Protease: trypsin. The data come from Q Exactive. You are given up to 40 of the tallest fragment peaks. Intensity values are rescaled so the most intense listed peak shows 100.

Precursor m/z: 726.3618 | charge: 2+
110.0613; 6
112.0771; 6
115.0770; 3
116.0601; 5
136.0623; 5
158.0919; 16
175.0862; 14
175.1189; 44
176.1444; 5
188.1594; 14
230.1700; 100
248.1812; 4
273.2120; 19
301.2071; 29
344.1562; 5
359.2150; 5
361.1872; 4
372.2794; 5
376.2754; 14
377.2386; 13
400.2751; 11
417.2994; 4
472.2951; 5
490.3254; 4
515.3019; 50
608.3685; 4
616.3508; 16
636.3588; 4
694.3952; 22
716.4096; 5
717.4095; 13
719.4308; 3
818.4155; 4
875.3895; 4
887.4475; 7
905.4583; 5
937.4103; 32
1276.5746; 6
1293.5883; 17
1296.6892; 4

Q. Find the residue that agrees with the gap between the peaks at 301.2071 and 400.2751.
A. A difference of 99.0680 is observed; it matches valine (V), residue mass 99.0684.

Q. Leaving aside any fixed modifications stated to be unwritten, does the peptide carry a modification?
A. Yes. The peptide carries the following: a TMT 6/10/11-plex tag on the N-terminus and oxidation on W5.

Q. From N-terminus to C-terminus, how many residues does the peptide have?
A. 10 residues.

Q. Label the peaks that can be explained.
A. 158.0919 -> y1-NH3, 175.1189 -> y1, 230.1700 -> tag ion, 273.2120 -> a1, 301.2071 -> b1, 344.1562 -> y3-NH3, 361.1872 -> y3, 372.2794 -> a2, 400.2751 -> b2, 515.3019 -> b3, 616.3508 -> b4, 818.4155 -> b5, 887.4475 -> b6-H2O, 905.4583 -> b6, 937.4103 -> y7

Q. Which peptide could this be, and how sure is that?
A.
1) [TMT6plex]-AVDTW[Oxidation]SWGER - 90%

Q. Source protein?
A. Galectin-3-binding protein (LGALS3BP, Q08380), residues 324 to 333.

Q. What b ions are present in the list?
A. b1, b2, b3, b4, b5 and b6.